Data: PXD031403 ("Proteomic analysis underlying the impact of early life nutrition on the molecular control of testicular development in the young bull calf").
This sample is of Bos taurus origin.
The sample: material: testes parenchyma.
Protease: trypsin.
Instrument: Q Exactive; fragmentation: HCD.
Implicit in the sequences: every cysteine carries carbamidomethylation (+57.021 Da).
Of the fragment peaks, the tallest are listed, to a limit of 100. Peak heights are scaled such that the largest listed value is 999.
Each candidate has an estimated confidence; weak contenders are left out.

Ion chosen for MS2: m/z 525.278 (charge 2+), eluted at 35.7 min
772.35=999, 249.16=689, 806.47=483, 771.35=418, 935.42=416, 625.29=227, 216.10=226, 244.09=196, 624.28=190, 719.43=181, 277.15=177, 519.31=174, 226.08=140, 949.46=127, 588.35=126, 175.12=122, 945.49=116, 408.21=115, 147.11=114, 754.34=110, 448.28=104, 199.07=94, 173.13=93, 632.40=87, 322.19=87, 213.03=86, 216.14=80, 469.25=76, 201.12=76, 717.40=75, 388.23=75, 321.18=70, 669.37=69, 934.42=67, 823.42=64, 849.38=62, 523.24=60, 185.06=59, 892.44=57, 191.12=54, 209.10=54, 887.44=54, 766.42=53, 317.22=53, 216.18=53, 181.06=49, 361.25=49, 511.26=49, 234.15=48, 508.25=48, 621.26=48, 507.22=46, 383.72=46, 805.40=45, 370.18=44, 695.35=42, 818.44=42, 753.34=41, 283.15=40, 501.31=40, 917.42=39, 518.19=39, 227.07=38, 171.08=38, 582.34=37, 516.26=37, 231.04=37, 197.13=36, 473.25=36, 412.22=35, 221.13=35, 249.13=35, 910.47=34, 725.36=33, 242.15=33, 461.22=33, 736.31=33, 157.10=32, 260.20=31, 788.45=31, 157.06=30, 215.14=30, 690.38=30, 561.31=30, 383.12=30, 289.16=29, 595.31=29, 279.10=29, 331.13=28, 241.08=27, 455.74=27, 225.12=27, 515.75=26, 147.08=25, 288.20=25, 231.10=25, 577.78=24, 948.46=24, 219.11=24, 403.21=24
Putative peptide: NESSLASTLK
Confidence in the match: secure
Monoisotopic mass: 1048.5401 Da | Protein's organism: Bos taurus | Order taken from the database: N1-E2
What each peak is: {"772.35": "b8-H2O", "806.47": "y8", "216.10": "a2", "244.09": "b2", "719.43": "y7", "519.31": "y5", "226.08": "b2-H2O", "147.11": "y1", "448.28": "y4", "632.40": "y6", "361.25": "y3", "501.31": "y5-H2O", "227.07": "b2-NH3", "260.20": "y2", "788.45": "y8-H2O", "331.13": "b3"}
Likely interfering peptide: IYFTDSSSK (2+, m/z 524.25): y2 234.15, b2 277.15, y3 321.18, y4 408.21, y5 523.24, y6 624.28, y7 771.35, y8 934.42